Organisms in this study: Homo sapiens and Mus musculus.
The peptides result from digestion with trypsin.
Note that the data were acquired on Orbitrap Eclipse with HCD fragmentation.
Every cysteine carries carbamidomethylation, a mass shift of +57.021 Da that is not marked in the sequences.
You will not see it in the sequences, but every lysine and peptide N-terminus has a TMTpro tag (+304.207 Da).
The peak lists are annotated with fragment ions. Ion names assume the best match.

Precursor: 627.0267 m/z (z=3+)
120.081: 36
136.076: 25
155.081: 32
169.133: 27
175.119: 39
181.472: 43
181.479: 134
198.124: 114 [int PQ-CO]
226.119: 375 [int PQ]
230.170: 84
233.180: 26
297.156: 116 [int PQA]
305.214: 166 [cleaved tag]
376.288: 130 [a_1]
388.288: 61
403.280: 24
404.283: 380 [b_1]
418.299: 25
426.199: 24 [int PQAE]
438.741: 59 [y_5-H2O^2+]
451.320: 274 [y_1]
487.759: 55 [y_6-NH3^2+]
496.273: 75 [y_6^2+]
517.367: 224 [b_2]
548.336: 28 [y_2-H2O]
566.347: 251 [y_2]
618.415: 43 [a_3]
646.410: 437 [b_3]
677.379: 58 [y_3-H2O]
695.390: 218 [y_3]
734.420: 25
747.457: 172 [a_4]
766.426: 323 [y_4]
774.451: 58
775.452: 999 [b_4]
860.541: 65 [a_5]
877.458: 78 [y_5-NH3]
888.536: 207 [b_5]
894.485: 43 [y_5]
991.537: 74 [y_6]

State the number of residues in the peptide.
11 residues in total.

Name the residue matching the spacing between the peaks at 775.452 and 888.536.
The residue matching the gap of 113.084 is leucine or isoleucine (L/I), residue mass 113.084.

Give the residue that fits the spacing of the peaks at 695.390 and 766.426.
Gap of 71.036 observed, consistent with residue mass 71.037 for alanine (A).

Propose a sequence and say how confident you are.
#1 VIEEIPQAEDK (confidence 99%)

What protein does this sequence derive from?
Tumor necrosis factor receptor superfamily member 21 (TNFRSF21, O75509, Homo sapiens), residues 614 to 624; it is shared, with other genes numbering 1.

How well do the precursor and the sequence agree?
The mass error is -0.7 ppm, as the calculated m/z is 627.0271.